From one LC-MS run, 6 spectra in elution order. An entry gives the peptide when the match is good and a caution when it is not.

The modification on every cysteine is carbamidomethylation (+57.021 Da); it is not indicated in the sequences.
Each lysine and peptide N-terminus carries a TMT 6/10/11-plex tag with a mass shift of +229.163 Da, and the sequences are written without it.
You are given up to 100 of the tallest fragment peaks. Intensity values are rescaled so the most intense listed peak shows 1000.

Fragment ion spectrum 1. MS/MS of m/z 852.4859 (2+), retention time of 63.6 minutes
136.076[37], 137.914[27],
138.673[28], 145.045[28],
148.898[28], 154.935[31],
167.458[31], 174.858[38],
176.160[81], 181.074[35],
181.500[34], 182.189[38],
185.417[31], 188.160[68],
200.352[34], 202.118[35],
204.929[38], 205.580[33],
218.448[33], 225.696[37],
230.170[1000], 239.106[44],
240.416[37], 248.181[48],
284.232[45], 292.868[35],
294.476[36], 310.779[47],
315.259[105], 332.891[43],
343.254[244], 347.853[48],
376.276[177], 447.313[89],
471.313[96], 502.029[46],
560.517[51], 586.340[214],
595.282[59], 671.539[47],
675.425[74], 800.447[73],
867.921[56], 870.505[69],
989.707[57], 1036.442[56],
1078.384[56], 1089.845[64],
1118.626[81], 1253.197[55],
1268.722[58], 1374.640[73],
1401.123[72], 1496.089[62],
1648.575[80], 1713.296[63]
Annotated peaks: 376.276 (y1); 447.313 (y2); 675.425 (y4); 1118.626 (y9); 343.254 (b1); 471.313 (b2); 586.340 (b3); 315.259 (a1); 230.170 (whole tag)
Plausible peptides:
- IQN[+0.9840]GGTEVVEAK (0.90)

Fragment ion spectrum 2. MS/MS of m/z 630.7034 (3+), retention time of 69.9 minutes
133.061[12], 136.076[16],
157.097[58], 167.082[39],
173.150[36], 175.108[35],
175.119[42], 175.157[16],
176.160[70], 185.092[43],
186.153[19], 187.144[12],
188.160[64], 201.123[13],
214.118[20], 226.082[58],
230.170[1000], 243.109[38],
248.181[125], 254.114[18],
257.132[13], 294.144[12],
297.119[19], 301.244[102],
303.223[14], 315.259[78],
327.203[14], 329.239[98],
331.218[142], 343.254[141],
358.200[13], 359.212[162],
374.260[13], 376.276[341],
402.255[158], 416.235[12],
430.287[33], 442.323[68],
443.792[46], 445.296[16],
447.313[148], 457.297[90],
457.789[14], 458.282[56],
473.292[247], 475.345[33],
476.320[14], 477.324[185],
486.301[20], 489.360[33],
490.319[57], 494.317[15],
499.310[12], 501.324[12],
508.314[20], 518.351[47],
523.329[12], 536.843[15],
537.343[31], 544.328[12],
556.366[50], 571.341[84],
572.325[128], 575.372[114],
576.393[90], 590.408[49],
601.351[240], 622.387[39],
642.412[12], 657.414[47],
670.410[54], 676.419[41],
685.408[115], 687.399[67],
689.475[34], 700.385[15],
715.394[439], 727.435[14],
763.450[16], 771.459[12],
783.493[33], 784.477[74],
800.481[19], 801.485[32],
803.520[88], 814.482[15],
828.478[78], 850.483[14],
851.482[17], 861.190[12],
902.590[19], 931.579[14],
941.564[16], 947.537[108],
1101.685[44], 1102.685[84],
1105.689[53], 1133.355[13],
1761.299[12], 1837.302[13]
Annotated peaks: 376.276 (y1); 447.313 (y2); 518.351 (y3); 575.372 (y4); 676.419 (y5); 763.450 (y6); 850.483 (y7); 947.537 (y8); 331.218 (b1); 402.255 (b2); 473.292 (b3); 601.351 (b4); 715.394 (b5); 828.478 (b6); 941.564 (b7); 430.287 (y2-NH3); 501.324 (y3-NH3); 303.223 (a1); 374.260 (a2); 445.296 (a3); 687.399 (a5); 800.481 (a6); 230.170 (whole tag); 801.485 (a6 isotope); 851.482 (y7 isotope)
Plausible peptides:
- TAAQNIIPSSTGAAK with an M+2 precursor (0.99)

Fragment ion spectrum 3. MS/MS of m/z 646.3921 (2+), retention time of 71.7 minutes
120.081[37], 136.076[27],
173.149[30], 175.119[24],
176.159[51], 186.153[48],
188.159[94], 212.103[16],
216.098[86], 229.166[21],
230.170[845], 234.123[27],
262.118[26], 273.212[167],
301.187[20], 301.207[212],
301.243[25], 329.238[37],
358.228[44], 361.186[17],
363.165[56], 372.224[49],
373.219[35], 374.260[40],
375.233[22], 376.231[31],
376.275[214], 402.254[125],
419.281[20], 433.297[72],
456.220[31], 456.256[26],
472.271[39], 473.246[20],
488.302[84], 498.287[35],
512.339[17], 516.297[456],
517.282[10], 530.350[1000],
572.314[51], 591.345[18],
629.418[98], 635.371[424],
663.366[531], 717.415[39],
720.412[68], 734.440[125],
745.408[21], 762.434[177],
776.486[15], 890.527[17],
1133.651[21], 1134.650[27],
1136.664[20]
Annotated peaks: 376.275 (y1); 433.297 (y2); 530.350 (y3); 629.418 (y4); 776.486 (y5); 890.527 (y6); 301.207 (b1); 402.254 (b2); 516.297 (b3); 663.366 (b4); 762.434 (b5); 512.339 (y3-H2O); 498.287 (b3-H2O); 745.408 (b5-NH3); 273.212 (a1); 374.260 (a2); 488.302 (a3); 635.371 (a4); 734.440 (a5); 216.098 (int TN); 234.123 (int NF-CO); 262.118 (int NF); 361.186 (int NFV); 363.165 (int TNF); 120.081 (imm. F); 230.170 (whole tag)
Plausible peptides:
- ATNFVPGK (0.99)

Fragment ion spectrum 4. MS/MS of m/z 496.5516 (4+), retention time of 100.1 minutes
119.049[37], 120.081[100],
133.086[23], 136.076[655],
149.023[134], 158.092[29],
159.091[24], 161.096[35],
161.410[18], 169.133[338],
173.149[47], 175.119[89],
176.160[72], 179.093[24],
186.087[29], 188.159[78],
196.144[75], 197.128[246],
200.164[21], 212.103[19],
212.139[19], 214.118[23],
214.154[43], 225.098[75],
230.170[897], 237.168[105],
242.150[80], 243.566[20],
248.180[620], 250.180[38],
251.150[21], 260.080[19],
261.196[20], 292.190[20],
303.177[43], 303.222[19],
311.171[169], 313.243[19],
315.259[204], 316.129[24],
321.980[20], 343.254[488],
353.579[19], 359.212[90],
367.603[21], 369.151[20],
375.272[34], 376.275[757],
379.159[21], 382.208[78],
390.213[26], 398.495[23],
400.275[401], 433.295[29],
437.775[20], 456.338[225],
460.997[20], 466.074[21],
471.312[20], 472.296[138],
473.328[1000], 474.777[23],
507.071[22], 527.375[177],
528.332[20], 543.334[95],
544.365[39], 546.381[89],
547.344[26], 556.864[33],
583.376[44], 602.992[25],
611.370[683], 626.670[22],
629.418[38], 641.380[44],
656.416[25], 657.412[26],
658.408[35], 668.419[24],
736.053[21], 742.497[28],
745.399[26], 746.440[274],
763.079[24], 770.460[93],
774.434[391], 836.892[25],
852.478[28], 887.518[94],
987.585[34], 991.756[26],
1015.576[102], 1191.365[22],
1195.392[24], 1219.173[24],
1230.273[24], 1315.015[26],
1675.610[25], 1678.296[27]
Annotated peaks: 376.275 (y1); 473.328 (y2); 237.168 (y2++); 544.365 (y3); 658.408 (y4); 343.254 (b1); 400.275 (b2); 611.370 (b4); 774.434 (b5); 887.518 (b6); 1015.576 (b7); 641.380 (y4-NH3); 315.259 (a1); 583.376 (a4); 746.440 (a5); 987.585 (a7); 158.092 (int NA-CO); 169.133 (int PV-CO); 186.087 (int NA); 197.128 (int PV); 212.103 (int PN); 214.118 (int VN); 214.154 (int LQ-CO); 242.150 (int LQ); 311.171 (int PVN); 382.208 (int PVNA); 136.076 (imm. Y); 230.170 (whole tag)
Plausible peptides:
- LGPNYLQLPVNAPK with an M+1 precursor (0.99)

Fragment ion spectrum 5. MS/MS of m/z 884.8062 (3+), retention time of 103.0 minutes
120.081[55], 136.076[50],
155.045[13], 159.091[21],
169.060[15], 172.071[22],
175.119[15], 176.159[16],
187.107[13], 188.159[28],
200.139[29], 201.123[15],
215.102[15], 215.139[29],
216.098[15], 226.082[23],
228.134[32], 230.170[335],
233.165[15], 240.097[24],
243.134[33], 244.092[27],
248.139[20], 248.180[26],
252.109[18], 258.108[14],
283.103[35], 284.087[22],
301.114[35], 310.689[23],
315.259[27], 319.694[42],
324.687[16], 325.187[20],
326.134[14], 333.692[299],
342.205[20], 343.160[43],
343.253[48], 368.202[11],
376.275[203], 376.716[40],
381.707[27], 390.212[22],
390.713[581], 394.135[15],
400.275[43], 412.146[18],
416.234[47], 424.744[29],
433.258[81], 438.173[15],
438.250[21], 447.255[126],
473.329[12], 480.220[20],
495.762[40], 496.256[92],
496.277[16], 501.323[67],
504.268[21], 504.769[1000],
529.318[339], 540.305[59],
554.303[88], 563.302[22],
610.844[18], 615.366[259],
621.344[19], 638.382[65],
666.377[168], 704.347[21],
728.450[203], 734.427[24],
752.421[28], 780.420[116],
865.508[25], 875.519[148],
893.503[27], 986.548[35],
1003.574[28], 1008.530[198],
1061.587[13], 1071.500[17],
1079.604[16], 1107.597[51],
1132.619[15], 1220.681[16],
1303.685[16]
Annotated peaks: 376.275 (y1); 615.366 (y4); 728.450 (y5); 875.519 (y6); 1003.574 (y7); 1132.619 (y8); 1303.685 (y10); 343.253 (b1); 400.275 (b2); 529.318 (b3); 666.377 (b4); 333.692 (b4++); 780.420 (b5); 390.713 (b5++); 893.503 (b6); 447.255 (b6++); 1008.530 (b7); 504.769 (b7++); 1107.597 (b8); 554.303 (b8++); 1220.681 (b9); 610.844 (b9++); 986.548 (y7-NH3); 324.687 (b4-H2O++); 381.707 (b5-H2O++); 438.250 (b6-H2O++); 495.762 (b7-H2O++); 496.256 (b7-NH3++); 315.259 (a1); 501.323 (a3); 638.382 (a4); 752.421 (a5); 865.508 (a6); 1079.604 (a8); 169.060 (int N[-17.0265]A); 172.071 (int GN); 187.107 (int DV-CO); 200.139 (int NI-CO); 215.102 (int DV); 215.139 (int LE-CO); 216.098 (int NE-CO); 226.082 (int NE-H2O); 228.134 (int NI); 240.097 (int N[-17.0265]AA); 243.134 (int LE); 244.092 (int NE); 252.109 (int HN); 258.108 (int EQ); 283.103 (int EGN-H2O); 301.114 (int EGN); 343.160 (int NID); 438.173 (int GEHN); 480.220 (int HNID); 120.081 (imm. F); 230.170 (whole tag)
Plausible peptides:
- LGEHNIDVLEGNEQFIN[-17.0265]AAK (0.40)

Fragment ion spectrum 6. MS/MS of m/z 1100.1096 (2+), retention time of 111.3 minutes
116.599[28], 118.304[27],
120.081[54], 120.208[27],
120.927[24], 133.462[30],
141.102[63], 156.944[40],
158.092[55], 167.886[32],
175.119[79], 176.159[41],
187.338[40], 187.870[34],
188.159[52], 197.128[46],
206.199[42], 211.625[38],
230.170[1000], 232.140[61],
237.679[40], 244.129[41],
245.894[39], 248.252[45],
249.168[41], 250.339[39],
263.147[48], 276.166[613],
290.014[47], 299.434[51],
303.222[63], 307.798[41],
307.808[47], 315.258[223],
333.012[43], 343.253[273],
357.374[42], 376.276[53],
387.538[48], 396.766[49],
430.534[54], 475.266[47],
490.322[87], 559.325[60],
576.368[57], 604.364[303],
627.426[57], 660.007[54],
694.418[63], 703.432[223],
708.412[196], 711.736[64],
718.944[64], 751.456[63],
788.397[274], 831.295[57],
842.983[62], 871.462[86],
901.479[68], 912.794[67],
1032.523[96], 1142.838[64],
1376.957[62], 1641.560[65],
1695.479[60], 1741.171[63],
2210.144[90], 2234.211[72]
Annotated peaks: 175.119 (y1); 276.166 (y2); 871.462 (y8); 343.253 (b1); 490.322 (b2); 604.364 (b3); 703.432 (b4); 158.092 (y1-NH3); 315.258 (a1); 576.368 (a3); 120.081 (imm. F); 230.170 (whole tag)
Plausible peptides:
- IFNVLGEPIDNLGPVDTR with an M+1 precursor (0.80)

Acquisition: The proteins had been digested by trypsin. Instrument used: Q Exactive. Fragmentation used: HCD.